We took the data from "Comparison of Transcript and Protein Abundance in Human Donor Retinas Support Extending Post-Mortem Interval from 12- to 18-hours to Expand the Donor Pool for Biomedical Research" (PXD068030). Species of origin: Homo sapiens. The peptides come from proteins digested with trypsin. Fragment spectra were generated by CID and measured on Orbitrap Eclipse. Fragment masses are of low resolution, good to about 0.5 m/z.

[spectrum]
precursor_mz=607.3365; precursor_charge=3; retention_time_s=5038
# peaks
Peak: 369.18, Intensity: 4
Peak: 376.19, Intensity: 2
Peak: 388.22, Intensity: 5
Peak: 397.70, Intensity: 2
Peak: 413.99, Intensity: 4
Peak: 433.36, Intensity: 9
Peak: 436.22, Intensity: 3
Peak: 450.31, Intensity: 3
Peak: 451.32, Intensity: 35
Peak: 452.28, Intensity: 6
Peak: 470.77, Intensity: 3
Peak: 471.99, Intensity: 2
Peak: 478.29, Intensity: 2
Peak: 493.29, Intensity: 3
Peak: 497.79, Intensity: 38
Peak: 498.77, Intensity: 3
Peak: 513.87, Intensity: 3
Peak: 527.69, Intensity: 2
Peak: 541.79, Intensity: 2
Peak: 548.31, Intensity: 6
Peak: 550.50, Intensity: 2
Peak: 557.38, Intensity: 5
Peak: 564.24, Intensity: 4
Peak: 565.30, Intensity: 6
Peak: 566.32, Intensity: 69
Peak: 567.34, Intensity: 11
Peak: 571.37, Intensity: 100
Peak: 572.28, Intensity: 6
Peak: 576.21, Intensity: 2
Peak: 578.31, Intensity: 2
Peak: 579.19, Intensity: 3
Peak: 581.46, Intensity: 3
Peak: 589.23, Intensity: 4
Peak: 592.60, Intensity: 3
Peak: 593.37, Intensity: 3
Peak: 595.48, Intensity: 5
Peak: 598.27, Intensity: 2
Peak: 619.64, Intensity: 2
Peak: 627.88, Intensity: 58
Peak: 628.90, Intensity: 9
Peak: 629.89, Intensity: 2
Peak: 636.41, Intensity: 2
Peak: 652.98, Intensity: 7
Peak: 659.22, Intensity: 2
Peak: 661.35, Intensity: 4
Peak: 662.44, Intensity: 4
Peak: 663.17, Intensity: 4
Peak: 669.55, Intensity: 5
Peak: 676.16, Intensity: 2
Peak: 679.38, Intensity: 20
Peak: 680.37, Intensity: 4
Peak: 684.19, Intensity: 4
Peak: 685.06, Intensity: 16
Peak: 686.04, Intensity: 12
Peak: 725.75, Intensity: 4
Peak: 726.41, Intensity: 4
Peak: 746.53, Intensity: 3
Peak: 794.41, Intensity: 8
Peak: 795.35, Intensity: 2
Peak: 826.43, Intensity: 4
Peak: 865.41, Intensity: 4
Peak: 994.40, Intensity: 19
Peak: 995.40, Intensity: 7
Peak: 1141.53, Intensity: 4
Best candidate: [TMTpro]-MGIGMAEFLDK[TMTpro]
Conf.: confident, 99%
Modified residues: a TMTpro tag on the N-terminus and a TMTpro tag on K11; Error: +0.4 ppm; Protein's organism: Homo sapiens; Observed mass: 1818.988 Da; Order not shown by the fragments: I3-M5
Marked peaks:
b(5)^2+ 397.70
b(6)^2+ 433.36
b(1) 436.22
y(1) 451.32
y(1) isotope 452.28
y(5)^2+ 478.29
b(2) 493.29
b(7)^2+ 497.79
y(6)^2+ 513.87
y(2)-H2O 548.31
y(2) 566.32
y(2) isotope 567.34
b(8)^2+ 571.37
a(3) 578.31
b(9)^2+ 627.88
y(3)-H2O 661.35
y(3) 679.38
y(3) isotope 680.37
b(10)^2+ 685.06
b(5) 794.41
b(5) isotope 795.35
y(4) 826.43
b(6) 865.41
b(7) 994.40
b(7) isotope 995.40
b(8) 1141.53